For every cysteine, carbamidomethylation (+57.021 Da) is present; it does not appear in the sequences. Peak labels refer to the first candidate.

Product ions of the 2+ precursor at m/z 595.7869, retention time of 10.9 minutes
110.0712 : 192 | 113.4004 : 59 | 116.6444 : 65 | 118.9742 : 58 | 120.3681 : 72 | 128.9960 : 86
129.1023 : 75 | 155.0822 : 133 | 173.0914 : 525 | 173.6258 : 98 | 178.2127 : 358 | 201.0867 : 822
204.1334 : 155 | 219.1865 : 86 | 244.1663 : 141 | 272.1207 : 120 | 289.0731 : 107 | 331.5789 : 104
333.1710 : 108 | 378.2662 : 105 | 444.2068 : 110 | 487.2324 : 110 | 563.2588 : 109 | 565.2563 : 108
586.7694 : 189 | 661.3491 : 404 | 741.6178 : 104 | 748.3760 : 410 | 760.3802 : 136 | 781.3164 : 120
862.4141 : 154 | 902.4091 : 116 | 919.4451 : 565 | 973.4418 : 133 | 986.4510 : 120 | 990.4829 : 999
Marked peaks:
204.13: y2
333.17: y3
661.35: y6
748.38: y7
862.41: y8
919.45: y9
990.48: y10
201.09: b2
272.12: b3
129.10: y1-H2O
444.21: y4-NH3
902.41: y9-NH3
973.44: y10-NH3
487.23: y10-NH3++
173.09: a2
586.77: precursor-H2O++
Top hit: AEAGNSSIQEGK
Posterior probability: 99%
Modifications: none
Elemental formula: C47H79N15O21
Calculated mass: 1189.5575 Da
Mass error: +1.5 ppm
Share of listed intensity explained: 68%
Bond coverage: 7 of 11
Termini: one end was not made by the enzyme
Stretches of unproven order: A1-E2, S7-Q9, G11-K12

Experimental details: Recorded for this sample: run type: standard; material: synthetic tryptic peptide pool. Measured on Orbitrap Fusion ETD (HCD). The sample consists of synthetic peptides.